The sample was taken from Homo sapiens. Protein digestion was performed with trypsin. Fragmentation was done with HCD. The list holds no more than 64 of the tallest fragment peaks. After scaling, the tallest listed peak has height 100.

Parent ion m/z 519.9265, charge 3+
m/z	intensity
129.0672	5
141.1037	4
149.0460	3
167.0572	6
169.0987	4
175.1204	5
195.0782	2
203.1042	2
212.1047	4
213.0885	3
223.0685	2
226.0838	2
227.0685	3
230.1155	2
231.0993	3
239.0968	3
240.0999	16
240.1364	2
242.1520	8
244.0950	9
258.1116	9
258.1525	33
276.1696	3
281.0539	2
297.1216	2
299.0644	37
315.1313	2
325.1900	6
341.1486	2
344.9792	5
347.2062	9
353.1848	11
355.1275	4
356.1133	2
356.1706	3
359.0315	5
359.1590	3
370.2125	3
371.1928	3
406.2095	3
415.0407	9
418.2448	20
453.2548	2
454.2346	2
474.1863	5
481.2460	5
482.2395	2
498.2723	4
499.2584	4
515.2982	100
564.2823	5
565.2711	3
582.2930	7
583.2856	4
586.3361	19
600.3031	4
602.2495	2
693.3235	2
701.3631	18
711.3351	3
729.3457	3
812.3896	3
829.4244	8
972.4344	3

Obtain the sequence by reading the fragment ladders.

Charge 3+ and m/z 519.9265 put the neutral mass of the precursor at 1556.758 Da.

y ions in order from the C-terminus, measured from water plus a proton (19.018):
y1 175.1204: +156.1026 = R
y2 276.1696: +101.0492 = T
y3 347.2062: +71.0366 = A
y4 418.2448: +71.0386 = A
y5 515.2982: +97.0534 = P
y6 586.3361: +71.0379 = A
y7 701.3631: +115.0270 = D
y8 829.4244: +128.0613 = Q
How far from the last y ion to MH+? 728.34 = unidentified residues

For the b series, read from the N-terminus and start from a proton (1.007):
b2 258.1116: +257.1043 = a gap, perhaps A + W, or E + Q
b3 371.1928: +113.0812 = L/I
b4 499.2584: +128.0656 = Q
b5 600.3031: +101.0447 = T
b6 729.3457: +129.0426 = E
b8 972.4344: +243.0887 = a gap, perhaps D + Q, or E + N, or G + W

Together the steps give (257.1043 Da)LQTEQDAPAATR, with each open stretch written as its mass. Read L as L or I.

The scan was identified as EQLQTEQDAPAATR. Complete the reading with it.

257.1043 Da is EQ, whose residues add up to 257.101.
Whole peptide: calculated 1556.743 Da, measured 1556.758.

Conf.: confident
Explained peaks:
175.12,y1
276.17,y2
347.21,y3
418.24,y4
515.30,y5
258.15,y5²⁺
586.34,y6
701.36,y7
829.42,y8
258.11,b2
371.19,b3
499.26,b4
600.30,b5
729.35,b6
972.43,b8
498.27,y5-NH3
812.39,y8-NH3
406.21,y8-H2O²⁺
240.10,b2-H2O
353.18,b3-H2O
481.25,b4-H2O
582.29,b5-H2O
711.34,b6-H2O
230.12,a2
141.10,int(AP-CO)
169.10,int(AP)
203.10,int(TE-CO)
213.09,int(TE-H2O)
231.10,int(TE)
240.14,int(APA)
242.15,int(QL)
244.10,int(QD)
315.13,int(QDA)
341.15,int(QTE-H2O)
359.16,int(QTE)
370.21,int(QLQ)
474.19,int(TEQD)